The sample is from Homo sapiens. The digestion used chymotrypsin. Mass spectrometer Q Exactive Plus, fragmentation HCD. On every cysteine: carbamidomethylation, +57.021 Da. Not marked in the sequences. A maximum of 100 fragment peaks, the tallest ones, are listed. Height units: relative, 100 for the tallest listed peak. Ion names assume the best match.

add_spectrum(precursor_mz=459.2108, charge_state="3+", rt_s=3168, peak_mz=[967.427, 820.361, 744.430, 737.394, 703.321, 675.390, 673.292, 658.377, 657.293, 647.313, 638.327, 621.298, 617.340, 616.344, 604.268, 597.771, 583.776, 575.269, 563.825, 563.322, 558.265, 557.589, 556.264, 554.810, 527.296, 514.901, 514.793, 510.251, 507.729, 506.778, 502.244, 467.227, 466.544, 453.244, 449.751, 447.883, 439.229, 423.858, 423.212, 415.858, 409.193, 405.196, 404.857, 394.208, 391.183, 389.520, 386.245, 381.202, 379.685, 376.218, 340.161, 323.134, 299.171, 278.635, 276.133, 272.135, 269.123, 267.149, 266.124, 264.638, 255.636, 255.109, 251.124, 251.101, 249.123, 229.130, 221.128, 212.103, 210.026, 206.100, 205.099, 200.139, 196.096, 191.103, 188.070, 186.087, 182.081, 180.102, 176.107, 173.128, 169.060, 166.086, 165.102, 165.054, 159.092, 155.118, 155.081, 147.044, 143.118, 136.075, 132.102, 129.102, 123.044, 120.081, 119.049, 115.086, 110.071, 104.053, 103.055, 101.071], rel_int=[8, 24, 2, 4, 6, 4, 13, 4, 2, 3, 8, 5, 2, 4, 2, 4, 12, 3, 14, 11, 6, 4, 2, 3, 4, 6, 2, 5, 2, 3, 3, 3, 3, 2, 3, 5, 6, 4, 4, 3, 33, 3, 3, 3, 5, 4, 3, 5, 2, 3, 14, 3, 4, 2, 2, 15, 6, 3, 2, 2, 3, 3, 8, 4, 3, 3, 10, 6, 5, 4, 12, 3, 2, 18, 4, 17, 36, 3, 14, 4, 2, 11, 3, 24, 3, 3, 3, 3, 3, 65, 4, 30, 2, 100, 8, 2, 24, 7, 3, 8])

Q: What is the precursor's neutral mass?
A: The neutral mass is 1374.611 Da, from (m/z − 1.00728) × 3.

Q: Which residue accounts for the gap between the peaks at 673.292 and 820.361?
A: Gap: 147.069 | Match: phenylalanine (F) | Residue mass: 147.068

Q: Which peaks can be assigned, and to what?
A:
m/z 120.081: immonium F
m/z 136.075: immonium Y
m/z 182.081: y1
m/z 409.193: b3
m/z 110.071: immonium H
m/z 820.361: y6
m/z 272.135: b2
m/z 673.292: y5
m/z 205.099: b3++
m/z 967.427: y7
m/z 558.265: y4
m/z 391.183: b3-H2O
m/z 381.202: a3
m/z 597.771: b9++
m/z 255.109: b2-NH3
m/z 556.264: b4
m/z 507.729: b8-NH3++
m/z 196.096: b3-H2O++
m/z 278.635: b4++

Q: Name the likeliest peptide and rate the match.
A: RDHFFDRGYY
Match confidence: confident, 99%
Next best: -

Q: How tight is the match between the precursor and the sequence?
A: Taking 459.2108 as the calculated m/z, the error equals 0.0 ppm.